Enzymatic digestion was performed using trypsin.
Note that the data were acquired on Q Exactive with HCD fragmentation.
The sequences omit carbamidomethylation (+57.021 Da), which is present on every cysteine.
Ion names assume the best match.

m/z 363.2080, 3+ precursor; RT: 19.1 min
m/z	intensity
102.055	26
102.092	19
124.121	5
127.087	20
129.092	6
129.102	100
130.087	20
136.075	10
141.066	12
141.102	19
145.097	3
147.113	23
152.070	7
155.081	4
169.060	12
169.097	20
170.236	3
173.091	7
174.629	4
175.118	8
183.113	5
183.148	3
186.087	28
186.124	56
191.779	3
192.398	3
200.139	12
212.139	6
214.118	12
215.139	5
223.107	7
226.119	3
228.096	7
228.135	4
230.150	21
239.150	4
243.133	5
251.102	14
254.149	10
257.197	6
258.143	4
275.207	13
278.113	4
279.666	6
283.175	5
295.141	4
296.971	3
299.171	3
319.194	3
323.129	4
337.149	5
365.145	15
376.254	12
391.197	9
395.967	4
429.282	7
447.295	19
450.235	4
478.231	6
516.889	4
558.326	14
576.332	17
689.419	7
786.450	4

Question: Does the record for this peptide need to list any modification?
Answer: No, nothing to report.

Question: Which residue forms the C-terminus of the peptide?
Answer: Lysine (K)

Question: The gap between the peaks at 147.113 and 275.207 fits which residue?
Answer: The step is 128.094; lysine (K) has residue mass 128.095 and matches it.

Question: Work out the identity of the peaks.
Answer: {"147.113": "y1 +K", "275.207": "y2 +K", "376.254": "y3 +T", "447.295": "y4 +A", "576.332": "y5 +E", "689.419": "y6 +L", "214.118": "b2 +NV", "129.102": "y1-H2O", "130.087": "y1-NH3", "257.197": "y2-H2O", "429.282": "y4-H2O", "558.326": "y5-H2O", "279.666": "y5-H2O++", "186.124": "a2", "299.171": "int(ANL)", "102.055": "imm(E)"}

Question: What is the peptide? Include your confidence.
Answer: NVANLEATKK
Chance of being right: 0.99

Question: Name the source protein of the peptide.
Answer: RH05486p (CG3699, Q5BII6), residues 42 to 51; it is shared, with other genes numbering 1.

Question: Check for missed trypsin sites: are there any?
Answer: 1 left uncut: after K9.

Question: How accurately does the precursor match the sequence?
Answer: m/z (calc) = 363.2084; error = -1.1 ppm.